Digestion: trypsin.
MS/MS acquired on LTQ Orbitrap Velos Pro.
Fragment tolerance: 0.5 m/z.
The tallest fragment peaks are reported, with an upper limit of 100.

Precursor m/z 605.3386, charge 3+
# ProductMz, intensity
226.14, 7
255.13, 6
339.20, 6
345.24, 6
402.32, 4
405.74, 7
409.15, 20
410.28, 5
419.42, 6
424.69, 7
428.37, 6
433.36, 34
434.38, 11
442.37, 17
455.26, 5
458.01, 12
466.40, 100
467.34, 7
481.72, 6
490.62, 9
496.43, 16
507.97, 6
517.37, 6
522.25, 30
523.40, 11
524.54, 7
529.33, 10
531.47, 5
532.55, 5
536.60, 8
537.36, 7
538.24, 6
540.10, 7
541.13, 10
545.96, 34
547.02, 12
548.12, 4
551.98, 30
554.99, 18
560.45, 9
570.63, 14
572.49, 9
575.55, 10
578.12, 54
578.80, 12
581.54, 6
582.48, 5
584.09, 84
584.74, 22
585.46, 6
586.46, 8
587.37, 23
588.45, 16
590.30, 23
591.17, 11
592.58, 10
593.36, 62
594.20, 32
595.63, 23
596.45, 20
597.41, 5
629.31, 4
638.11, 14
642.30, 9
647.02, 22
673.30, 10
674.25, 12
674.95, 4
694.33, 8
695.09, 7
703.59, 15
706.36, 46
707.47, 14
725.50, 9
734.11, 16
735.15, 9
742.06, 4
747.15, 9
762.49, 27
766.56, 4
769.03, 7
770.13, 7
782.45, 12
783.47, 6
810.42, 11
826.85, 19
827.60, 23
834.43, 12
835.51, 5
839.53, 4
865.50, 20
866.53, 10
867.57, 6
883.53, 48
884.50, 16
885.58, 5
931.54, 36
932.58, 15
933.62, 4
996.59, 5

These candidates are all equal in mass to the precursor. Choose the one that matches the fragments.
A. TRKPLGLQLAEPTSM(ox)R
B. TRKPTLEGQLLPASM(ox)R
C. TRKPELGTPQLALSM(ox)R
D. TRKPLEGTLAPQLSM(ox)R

Best fit: C
Looking at matched b and y ions, we get 9 for A, 11 for B, 16 for C and 14 for D.

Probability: 99%
Peaks accounted for: 409.15 (y3); 410.28 (y3 M+1); 433.36 (b8-18^2+); 442.37 (b8^2+); 466.40 (y8^2+); 522.25 (y4); 523.40 (y4 M+1); 554.99 (b10^2+); 593.36 (y5); 594.20 (y5 M+1); 647.02 (b12^2+); 703.59 (b13^2+); 706.36 (y6); 725.50 (b6); 747.15 (b14^2+); 782.45 (b7); 783.47 (b7 M+1); 834.43 (y7); 835.51 (y7 M+1); 865.50 (b8-18); 866.53 (b8-18 M+1); 883.53 (b8); 884.50 (b8 M+1); 931.54 (y8); 932.58 (y8 M+1)